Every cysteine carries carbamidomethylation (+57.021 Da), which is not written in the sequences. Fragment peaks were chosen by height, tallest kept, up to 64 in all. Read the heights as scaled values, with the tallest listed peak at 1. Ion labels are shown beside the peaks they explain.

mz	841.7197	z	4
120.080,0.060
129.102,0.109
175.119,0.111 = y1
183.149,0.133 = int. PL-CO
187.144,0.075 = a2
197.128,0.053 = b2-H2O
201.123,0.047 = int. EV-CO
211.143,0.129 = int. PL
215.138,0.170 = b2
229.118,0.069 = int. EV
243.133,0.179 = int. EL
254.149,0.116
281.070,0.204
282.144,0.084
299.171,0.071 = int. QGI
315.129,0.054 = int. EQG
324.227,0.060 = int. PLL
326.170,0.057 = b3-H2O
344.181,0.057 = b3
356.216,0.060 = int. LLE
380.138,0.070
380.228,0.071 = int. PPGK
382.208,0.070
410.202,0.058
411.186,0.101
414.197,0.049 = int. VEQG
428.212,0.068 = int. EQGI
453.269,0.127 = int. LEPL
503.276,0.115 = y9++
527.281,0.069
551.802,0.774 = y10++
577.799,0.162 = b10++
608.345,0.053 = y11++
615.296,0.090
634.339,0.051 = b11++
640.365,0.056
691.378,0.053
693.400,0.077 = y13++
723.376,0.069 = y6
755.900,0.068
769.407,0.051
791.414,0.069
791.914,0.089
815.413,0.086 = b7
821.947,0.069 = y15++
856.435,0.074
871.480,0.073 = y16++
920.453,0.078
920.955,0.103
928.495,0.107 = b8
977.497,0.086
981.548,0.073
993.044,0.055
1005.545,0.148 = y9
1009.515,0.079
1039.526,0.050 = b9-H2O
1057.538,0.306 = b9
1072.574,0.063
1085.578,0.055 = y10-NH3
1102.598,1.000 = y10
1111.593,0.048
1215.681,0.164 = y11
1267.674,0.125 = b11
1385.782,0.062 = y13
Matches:
#1 LTEVKDELEPLLELVEQGIIPPGKGSQYLR (near certain)
Modifications: none
Molecular formula: C152H251N37O48
Theoretical neutral mass: 3362.8337 Da
Backbone bonds with an ion: 15 of 29
Species: Homo sapiens
Order not fixed by the main ion series: L1-T2, V4-E7, L12-L14, E16-Q17, G18-I19, P22-K24, G25-L29

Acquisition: The specimen is from Homo sapiens. Conditions of this sample: clinical group: histologically normal; time: fetal; material: heart; extract: basic reversed-phase peptide fractionation; method: basic reversed-phase fractionation, LTQ Orbitrap Elite; fraction: 19. Digested with trypsin. Fragmentation: HCD.